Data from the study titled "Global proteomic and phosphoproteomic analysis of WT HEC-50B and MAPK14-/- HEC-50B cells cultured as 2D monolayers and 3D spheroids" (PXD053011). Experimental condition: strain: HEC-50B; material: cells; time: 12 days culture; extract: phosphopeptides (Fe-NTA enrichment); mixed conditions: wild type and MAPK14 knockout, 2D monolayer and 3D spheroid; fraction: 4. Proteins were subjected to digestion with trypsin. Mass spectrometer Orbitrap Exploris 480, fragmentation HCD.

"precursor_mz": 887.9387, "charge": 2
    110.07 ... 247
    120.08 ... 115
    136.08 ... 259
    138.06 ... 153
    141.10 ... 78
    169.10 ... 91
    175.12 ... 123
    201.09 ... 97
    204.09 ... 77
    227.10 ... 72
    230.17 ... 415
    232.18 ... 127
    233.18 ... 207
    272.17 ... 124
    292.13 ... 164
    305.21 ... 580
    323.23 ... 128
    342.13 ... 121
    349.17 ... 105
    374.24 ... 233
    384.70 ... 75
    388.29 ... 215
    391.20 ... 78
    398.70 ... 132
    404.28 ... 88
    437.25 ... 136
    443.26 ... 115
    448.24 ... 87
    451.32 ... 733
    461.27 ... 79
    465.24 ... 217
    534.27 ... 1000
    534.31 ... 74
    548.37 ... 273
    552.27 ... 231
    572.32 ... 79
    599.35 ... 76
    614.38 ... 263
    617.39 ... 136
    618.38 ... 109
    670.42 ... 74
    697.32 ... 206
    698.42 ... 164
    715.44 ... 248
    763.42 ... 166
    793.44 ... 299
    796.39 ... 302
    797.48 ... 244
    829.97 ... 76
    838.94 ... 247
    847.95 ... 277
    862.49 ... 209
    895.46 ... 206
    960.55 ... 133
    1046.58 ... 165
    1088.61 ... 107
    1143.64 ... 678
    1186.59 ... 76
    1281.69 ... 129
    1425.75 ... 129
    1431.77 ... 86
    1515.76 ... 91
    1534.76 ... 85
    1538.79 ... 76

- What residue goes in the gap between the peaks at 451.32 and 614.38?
  The gap amounts to 163.06; the matching residue is tyrosine (Y) at residue mass 163.06.

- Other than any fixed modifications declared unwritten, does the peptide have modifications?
  Yes; a TMTpro tag on the N-terminus, carbamidomethylation on C1, phosphorylation on S2 and a TMTpro tag on K9.

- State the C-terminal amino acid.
  That is lysine (K).

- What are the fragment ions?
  {"534.27": "b2-H3PO4", "451.32": "y1", "1143.64": "y7", "305.21": "cleaved tag", "614.38": "y2", "136.08": "Y immonium", "715.44": "y3", "838.94": "p-H3PO4++", "465.24": "b1", "862.49": "y4", "1046.58": "y6", "437.25": "a1", "120.08": "F immonium", "572.32": "y7++"}

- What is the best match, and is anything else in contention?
    (+304.21)-C(+57.02)S(+79.97)PPSFTYK(+304.21)	high